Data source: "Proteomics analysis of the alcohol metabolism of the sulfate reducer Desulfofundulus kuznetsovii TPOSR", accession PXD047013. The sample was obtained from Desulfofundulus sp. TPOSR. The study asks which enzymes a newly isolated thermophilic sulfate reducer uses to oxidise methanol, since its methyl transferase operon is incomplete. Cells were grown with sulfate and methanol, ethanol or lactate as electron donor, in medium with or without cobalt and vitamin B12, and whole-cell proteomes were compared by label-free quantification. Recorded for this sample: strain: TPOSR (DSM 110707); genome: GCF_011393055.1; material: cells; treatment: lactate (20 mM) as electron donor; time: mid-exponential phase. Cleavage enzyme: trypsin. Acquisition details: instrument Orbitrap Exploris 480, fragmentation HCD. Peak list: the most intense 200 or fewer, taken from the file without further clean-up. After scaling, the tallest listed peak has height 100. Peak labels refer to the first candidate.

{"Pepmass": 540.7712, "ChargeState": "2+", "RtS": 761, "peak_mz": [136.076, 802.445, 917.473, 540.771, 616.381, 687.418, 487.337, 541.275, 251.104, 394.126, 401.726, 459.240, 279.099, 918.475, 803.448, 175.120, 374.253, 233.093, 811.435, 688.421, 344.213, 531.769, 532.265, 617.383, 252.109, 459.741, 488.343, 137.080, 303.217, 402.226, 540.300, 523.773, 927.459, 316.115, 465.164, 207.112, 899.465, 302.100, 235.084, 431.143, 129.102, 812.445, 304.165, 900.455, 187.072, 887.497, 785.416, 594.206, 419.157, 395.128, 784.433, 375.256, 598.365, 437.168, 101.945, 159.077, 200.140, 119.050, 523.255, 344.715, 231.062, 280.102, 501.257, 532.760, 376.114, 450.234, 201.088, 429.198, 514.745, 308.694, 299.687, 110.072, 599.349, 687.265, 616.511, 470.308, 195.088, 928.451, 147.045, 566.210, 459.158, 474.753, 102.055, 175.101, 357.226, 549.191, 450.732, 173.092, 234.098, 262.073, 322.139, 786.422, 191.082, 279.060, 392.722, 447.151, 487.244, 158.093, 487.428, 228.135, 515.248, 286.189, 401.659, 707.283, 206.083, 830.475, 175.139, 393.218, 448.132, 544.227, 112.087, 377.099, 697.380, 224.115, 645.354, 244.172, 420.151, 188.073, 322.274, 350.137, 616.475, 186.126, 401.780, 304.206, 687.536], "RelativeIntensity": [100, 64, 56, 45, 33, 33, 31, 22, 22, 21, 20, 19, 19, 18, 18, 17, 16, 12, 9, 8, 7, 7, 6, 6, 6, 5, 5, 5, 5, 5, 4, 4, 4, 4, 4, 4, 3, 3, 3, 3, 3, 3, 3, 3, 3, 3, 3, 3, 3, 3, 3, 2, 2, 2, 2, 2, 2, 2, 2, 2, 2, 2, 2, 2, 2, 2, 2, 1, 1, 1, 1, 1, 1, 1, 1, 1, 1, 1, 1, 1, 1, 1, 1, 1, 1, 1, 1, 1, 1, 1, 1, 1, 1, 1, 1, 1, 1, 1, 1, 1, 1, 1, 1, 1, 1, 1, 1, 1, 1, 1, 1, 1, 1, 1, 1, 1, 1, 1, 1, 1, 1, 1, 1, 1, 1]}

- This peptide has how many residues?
  Its length is 9 residues.

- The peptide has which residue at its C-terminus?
  Arginine (R).

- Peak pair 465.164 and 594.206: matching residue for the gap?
  The gap equals 129.042 and corresponds to glutamate (E), which has a residue mass of 129.043.

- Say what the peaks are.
  175.120	y1 +R
303.217	y2 +K
374.253	y3 +A
487.337	y4 +L
244.172	y4(2+)
616.381	y5 +E
308.694	y5(2+)
687.418	y6 +A
344.213	y6(2+)
802.445	y7 +D
401.726	y7(2+)
917.473	y8 +D
459.240	y8(2+)
279.099	b2 +YD
394.126	b3 +D
465.164	b4 +A
594.206	b5 +E
158.093	y1-NH3
286.189	y2-NH3
357.226	y3-NH3
470.308	y4-NH3
598.365	y5-H2O
599.349	y5-NH3
299.687	y5-H2O(2+)
784.433	y7-H2O
785.416	y7-NH3
392.722	y7-H2O(2+)
899.465	y8-H2O
900.455	y8-NH3
450.234	y8-H2O(2+)
376.114	b3-H2O
447.151	b4-H2O
251.104	a2
437.168	a4
566.210	a5
531.769	parent-H2O(2+)
540.771	parent(2+)
159.077	internal DA-CO
173.092	internal AE-CO
187.072	internal DA
200.140	internal AK
201.088	internal AE
231.062	internal DD
302.100	internal DDA
316.115	internal DAE
429.198	internal DAEL
431.143	internal DDAE
102.055	Imm-E
112.087	Imm-R-NH3
136.076	Imm-Y
137.080	Imm-Y isotope
188.073	internal DA isotope
252.109	a2 isotope
280.102	b2 isotope
344.715	y6(2+) isotope
375.256	y3 isotope
395.128	b3 isotope
402.226	y7(2+) isotope
450.732	y8-H2O(2+) isotope
459.741	y8(2+) isotope
488.343	y4 isotope
541.275	parent(2+) isotope
617.383	y5 isotope
688.421	y6 isotope
786.422	y7-NH3 isotope
803.448	y7 isotope
918.475	y8 isotope

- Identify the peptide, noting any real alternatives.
  YDDAELAKR
Posterior probability: 99%

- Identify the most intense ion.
  The signal at m/z 136.076 corresponds to Imm-Y, namely the immonium ion of tyrosine.